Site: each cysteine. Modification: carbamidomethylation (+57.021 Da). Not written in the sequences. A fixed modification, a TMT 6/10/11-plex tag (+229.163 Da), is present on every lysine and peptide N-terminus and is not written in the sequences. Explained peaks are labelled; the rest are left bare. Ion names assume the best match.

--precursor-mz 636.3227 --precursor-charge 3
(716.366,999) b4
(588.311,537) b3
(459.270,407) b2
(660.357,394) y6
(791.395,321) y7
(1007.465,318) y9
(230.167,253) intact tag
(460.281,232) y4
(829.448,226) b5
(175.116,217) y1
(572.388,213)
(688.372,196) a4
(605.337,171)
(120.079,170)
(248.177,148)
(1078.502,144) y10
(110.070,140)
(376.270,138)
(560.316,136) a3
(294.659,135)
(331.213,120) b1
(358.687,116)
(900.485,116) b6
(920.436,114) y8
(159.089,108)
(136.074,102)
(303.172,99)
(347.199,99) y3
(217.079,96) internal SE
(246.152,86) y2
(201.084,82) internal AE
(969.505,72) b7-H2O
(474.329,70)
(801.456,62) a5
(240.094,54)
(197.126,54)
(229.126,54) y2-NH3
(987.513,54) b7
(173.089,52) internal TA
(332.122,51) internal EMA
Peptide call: TQEQLASEMAELTAR 0.99
Modifications: only the fixed ones
Molecular formula: C76[13C]4H136N21[15N]O29S
Backbone bonds with an ion: 13 of 14
From protein: Moesin (Msn, P26041)
Residues: 413-427
Species: Mus musculus
Observed mass: 1905.946 Da

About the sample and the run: Organism: Mus musculus. Sample details: run type: fraction series; material: striatum; mixed conditions: vehicle + L-dopa and sitagliptin + L-dopa; fraction: fraction 07. Cleaved with trypsin. Data were collected with HCD fragmentation on Orbitrap Exploris 240.